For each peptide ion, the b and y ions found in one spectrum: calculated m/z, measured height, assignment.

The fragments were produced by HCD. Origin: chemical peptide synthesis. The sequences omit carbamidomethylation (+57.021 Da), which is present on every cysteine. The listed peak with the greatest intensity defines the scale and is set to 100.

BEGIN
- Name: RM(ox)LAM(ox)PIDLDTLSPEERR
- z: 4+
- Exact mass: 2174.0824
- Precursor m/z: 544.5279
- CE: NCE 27
#M/Z;Relative (%);Annotation
209.118;1;b3++
244.636;13;b4++
318.154;19;b5++
331.220;1;y2
366.680;3;b6++
417.228;5;b3
423.222;2;b7++
460.263;1;y3
488.265;19;b4
494.265;9;y8++
514.270;15;y13+++
551.778;10;y9++
563.282;1;y14+++
608.320;17;y10++
635.300;37;b5
665.833;100;y11++
722.376;6;y12++
770.902;53;y13++
844.420;1;y14++
END

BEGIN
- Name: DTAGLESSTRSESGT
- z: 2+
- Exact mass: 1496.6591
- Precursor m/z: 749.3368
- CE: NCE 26
#M/Z;Relative (%);Annotation
120.066;6;y1
177.087;7;y2
217.082;21;b2
264.119;12;y3
288.119;7;b3
345.140;75;b4
393.162;3;y4
458.225;52;b5
480.194;7;y5
509.744;3;b10++
520.728;3;y10++
553.260;5;b11++
577.270;3;y11++
587.267;29;b6
605.781;6;y12++
617.781;5;b12++
636.295;14;y6
641.299;19;y13++
661.297;8;b13++
674.299;9;b7
689.808;6;b14++
691.823;2;y14++
737.342;21;y7
761.331;2;b8
824.374;33;y8
911.406;90;y9
1018.480;17;b10
1040.449;100;y10
1105.512;6;b11
1153.533;15;y11
1210.555;31;y12
1234.555;20;b12
1281.592;6;y13
1321.587;3;b13
END

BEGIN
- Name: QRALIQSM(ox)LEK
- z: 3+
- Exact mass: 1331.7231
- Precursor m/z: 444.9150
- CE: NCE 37
#M/Z;Relative (%);Annotation
147.113;12;y1
178.606;2;b3++
235.148;2;b4++
276.155;10;y2
285.167;13;b2
356.204;34;b3
389.239;11;y3
469.288;100;b4
536.275;3;y4
582.372;23;b5
623.307;13;y5
710.431;2;b6
751.365;4;y6
END

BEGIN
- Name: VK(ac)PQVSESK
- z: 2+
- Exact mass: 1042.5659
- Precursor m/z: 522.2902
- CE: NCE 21
#M/Z;Relative (%);Annotation
234.145;2;y2
270.181;66;b2
387.703;6;y7++
450.219;1;y4
472.756;5;y8++
774.399;100;y7
END

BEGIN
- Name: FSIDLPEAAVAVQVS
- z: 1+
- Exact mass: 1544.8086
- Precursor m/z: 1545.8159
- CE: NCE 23
#M/Z;Relative (%);Annotation
333.177;2;y3
576.303;5;b5
602.351;4;y6
673.388;7;y7
744.425;3;y8
802.398;5;b7
873.435;13;b8
944.472;35;b9
970.520;56;y10
1043.541;72;b10
1083.604;7;y11
1114.578;66;b11
1213.646;100;b12
1311.715;3;y13
1341.705;57;b13
1440.773;83;b14
END